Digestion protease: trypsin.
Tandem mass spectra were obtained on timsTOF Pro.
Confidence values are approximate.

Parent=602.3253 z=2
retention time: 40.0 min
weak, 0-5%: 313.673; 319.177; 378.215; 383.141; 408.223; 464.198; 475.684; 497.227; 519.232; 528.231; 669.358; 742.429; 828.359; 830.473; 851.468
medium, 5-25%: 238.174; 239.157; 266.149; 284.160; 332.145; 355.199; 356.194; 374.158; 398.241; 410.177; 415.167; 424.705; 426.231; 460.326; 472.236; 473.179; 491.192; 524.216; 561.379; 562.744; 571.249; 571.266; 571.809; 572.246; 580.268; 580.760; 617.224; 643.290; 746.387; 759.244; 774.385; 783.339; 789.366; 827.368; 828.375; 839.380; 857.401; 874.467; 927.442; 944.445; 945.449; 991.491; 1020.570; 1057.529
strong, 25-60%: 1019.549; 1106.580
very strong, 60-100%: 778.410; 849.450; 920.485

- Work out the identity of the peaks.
  y7 = 778.410, y8 = 849.450, y9 = 920.485, y10 = 1019.549, y11 = 1106.580, b3 = 284.160, b4 = 355.199, b5 = 426.231, b7 = 643.290, b10 = 944.445, b11 = 1057.529, b3-H2O = 266.149, b5-H2O = 408.223, a5 = 398.241

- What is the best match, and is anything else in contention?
  PSVAAGC(+57.02)TSIIK (high)

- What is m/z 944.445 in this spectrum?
  Ion b10 is the peak at m/z 944.445: the first 10 residues (PSVAAGCTSI), charge 1+.

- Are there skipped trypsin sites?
  Count: 0.

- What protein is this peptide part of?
  Aldehyde dehydrogenase domain-containing protein (EDS130_LOCUS4339, A0A813S3K4, Adineta ricciae), residues 202 to 213 (not unique: other genes encoding it, 2).